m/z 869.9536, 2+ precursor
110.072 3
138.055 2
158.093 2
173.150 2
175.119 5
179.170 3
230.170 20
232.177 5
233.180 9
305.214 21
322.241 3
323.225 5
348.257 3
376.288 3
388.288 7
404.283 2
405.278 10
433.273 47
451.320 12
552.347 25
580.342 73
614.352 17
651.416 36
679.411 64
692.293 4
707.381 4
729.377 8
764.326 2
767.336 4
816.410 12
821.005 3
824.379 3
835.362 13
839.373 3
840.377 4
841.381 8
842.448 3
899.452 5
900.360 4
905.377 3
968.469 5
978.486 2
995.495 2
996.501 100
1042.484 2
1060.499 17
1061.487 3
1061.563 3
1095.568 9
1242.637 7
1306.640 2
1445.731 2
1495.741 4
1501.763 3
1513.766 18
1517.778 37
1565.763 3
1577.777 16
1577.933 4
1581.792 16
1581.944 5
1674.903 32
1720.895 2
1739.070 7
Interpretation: [TMTpro]-QFVPM[Oxidation]SDM[Dioxidation]K[TMTpro]
Chance of being right: 75%
Other possibilities: [TMTpro]-QFVP[Oxidation]MSDM[Dioxidation]K[TMTpro] (confidence 10%)
The fragments leave the site open.
Protein's organism: Homo sapiens
Precursor neutral mass: 1737.893 Da
Ions assigned under the best match: 305.214 [tag ion]; 405.278 [a1+]; 433.273 [b1+]; 451.320 [y1+]; 552.347 [a2+]; 580.342 [b2+]; 614.352 [y2+]; 651.416 [a3+]; 679.411 [b3+]; 729.377 [y3+]; 816.410 [y4+]; 899.452 [y5-CH4SO+]; 996.501 [y6-CH4SO+]; 1042.484 [y6-H2O+]; 1060.499 [y6+]; 1061.563 [b7-CH4SO+]; 1095.568 [y7-CH4SO+]; 1242.637 [y8-CH4SO+]; 1306.640 [y8+]

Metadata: Source species: Homo sapiens. The protease used was trypsin. Measurements were performed with Q Exactive HF-X as the instrument. Peaks come from MaxQuant's processed lists, in which most multiply charged fragments are given as 1+.